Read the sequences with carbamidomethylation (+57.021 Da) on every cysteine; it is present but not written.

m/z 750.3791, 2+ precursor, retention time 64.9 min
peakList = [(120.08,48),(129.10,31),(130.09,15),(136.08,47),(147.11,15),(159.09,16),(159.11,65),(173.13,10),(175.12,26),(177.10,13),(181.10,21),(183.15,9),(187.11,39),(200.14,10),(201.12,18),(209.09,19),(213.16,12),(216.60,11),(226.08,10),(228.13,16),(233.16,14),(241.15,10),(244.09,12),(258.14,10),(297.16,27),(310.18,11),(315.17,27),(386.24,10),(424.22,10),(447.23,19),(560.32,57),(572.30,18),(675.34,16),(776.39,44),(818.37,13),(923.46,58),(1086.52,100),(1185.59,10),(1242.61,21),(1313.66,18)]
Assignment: SVAGVYFTDISANR [0.99]
Precursor error: +1.4 ppm; Bonds covered: 10 of 13; Protein: TRPM8 channel-associated factor 3 (Tcaf3, Q6QR59); Protein positions: 178-191; Organism: Mus musculus; Measured neutral mass: 1498.744 Da; Cleavage: one end was not made by the enzyme; Order not shown by the fragments: S1-V2, S11-N13
Labelled peaks:
imm(F): 120.08
imm(Y): 136.08
a2: 159.11
int(IS-CO): 173.13
y1: 175.12
b2: 187.11
int(IS): 201.12
int(VAG): 228.13
b3: 258.14
b4-H2O: 297.16
b4: 315.17
y4: 447.23
y5: 560.32
y6: 675.34
y7: 776.39
y8: 923.46
y9: 1086.52
y10: 1185.59
y11: 1242.61
y12: 1313.66

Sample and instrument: The biological source of the sample is Mus musculus. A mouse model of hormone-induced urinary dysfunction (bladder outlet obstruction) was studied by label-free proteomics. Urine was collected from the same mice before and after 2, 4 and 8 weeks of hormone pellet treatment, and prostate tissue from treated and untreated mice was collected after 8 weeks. Recorded for this sample: material: prostate; treatment: untreated; time: 8 weeks. Cleavage enzyme: trypsin. The fragmentation method was HCD, and the measurements were made on Q Exactive.